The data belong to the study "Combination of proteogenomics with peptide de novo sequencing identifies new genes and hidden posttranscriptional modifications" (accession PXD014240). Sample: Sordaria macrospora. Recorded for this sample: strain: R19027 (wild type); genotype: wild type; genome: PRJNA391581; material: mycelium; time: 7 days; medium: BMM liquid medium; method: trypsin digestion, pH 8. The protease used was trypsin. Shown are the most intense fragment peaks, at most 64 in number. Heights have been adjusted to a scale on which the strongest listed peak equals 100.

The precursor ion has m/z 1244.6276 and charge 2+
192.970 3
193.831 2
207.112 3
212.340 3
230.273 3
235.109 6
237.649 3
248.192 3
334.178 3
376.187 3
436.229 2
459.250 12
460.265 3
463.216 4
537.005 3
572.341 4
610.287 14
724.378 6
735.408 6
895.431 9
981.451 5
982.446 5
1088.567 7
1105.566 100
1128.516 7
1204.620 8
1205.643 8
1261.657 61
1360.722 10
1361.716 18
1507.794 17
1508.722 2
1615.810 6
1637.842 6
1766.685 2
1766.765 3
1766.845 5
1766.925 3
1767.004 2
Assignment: AYVEFIEEFVGVPIC(+57.02)YIGTGPK
Assignment confidence: high, 99%
Alternative assignments: none
Chemical formula: C118H174N24O33S; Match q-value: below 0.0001; Source protein: Adenylosuccinate synthetase (SMACR_09309, A0A8S8ZKW7); Taxon: Sordaria macrospora; Precursor neutral mass: 2487.241 Da; Stretches of unproven order: A1-Y2, I6-E8, P13-I14, G18-K22
Labelled peaks:
a2	207.112
b2	235.109
b3	334.178
int(VEF)	376.187
y5	459.250
b4	463.216
y6	572.341
b5	610.287
y7	735.408
y8	895.431
b8	981.451
b8 iso1	982.446
y10	1105.566
b9	1128.516
y11	1204.620
y12	1261.657
y13	1360.722
y14	1507.794